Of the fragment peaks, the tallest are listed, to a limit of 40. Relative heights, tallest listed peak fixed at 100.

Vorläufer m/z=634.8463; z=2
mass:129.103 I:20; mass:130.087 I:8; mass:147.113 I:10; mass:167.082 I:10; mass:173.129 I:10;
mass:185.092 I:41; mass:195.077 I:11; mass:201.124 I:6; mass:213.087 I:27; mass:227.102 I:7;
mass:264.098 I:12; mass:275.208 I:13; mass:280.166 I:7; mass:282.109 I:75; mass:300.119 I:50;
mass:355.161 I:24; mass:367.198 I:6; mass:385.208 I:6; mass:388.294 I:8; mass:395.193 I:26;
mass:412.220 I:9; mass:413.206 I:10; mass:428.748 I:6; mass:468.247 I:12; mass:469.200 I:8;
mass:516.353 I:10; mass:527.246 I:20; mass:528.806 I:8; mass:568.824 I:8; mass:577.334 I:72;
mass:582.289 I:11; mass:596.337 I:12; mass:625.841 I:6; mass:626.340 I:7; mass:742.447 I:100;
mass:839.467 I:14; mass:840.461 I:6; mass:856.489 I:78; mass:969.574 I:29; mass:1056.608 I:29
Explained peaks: 129.103 is y1-H2O | 130.087 is y1-NH3 | 147.113 is y1 | 173.129 is SL-CO internal | 185.092 is a2 | 195.077 is b2-H2O | 201.124 is SL internal | 213.087 is b2 | 227.102 is PE internal | 275.208 is y2 | 282.109 is b3-H2O | 300.119 is b3 | 355.161 is PEQ internal | 385.208 is a4 | 388.294 is y3 | 395.193 is b4-H2O | 412.220 is PSLN internal | 413.206 is b4 | 428.748 is y7²⁺ | 468.247 is PEQL internal | 516.353 is y4 | 527.246 is b5 | 528.806 is y9²⁺ | 568.824 is y10-NH3²⁺ | 577.334 is y10²⁺ | 596.337 is PEQLK internal | 625.841 is precursor-H2O²⁺ | 626.340 is precursor-NH3²⁺ | 742.447 is y6 | 839.467 is y7-NH3 | 856.489 is y7 | 969.574 is y8 | 1056.608 is y9
Peptide matches:
1. DPSLNPEQLKK: 0.99
Modified residues: none
Molecular formula: C55H93N15O19
Calculated mass: 1267.6772 Da
Precursor mass error: +0.7 ppm
Share of listed intensity explained: 93%
Cleavages seen: 9 of 10
Protein match: Protein kinase C and casein kinase substrate in neurons protein 2 (PACSIN2, Q9UNF0)
Residues: 179-189
Species: Homo sapiens
Residues the ladder does not order: P6-E7

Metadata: The sample comes from Homo sapiens. Fragmentation by HCD.